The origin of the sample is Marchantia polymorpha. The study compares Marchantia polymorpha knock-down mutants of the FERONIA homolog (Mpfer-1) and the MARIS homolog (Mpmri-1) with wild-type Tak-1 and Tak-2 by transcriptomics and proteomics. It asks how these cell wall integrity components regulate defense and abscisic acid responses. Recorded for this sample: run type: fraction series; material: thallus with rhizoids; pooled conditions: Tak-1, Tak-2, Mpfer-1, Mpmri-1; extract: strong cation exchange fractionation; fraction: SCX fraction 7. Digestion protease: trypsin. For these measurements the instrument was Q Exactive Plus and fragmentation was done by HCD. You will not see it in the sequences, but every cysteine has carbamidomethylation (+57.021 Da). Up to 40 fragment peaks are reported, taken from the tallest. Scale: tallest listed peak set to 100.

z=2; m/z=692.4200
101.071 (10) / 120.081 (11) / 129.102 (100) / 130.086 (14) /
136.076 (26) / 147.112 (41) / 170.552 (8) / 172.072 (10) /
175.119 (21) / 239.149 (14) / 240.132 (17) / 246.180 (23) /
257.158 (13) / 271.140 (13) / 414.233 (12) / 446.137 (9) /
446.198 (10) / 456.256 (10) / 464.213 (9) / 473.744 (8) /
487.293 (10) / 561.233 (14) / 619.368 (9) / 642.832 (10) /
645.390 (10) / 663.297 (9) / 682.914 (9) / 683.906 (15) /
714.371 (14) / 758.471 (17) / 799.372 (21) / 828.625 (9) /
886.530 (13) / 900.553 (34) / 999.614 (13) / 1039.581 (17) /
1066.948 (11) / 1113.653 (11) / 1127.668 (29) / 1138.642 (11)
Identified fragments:
- y1+ +K, 147.112
- y2+ +V, 246.180
- y6+, 645.390
- y7+ +L, 758.471
- y8+ +Q, 886.530
- y9+ +I, 999.614
- y10+ +Q, 1127.668
- b2+ +KQ, 257.158
- b9+, 1039.581
- b10+ +V, 1138.642
- b11++ +V, 619.368
- y1-H2O+, 129.102
- y1-NH3+, 130.086
- b2-H2O+, 239.149
- b2-NH3+, 240.132
- prec-NH3++, 683.906
- QLAT internal, 414.233
- imm. Q, 101.071
Possible peptides:
* KQQIQLATQVVK - confident
Formula: C61H110N18O18
Calculated monoisotopic mass: 1382.8245 Da
Error: +0.6 ppm
Share of listed intensity explained: 57%
Bond coverage: 8 of 11
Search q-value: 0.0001
Species: Marchantia polymorpha
Neutral mass: 1382.825 Da